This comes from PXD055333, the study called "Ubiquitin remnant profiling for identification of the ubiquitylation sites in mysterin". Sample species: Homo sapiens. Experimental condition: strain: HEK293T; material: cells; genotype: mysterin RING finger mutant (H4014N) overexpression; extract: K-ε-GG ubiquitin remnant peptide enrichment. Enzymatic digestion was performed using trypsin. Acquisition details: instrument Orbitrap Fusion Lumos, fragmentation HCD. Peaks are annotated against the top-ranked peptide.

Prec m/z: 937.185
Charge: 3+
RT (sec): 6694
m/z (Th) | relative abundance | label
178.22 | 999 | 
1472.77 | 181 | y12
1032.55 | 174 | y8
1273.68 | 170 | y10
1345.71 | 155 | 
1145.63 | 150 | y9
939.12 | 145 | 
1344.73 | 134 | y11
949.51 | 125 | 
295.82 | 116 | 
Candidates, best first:
1. DIQTLILQVEALQAQLGEQTK(gg)LSR | 60%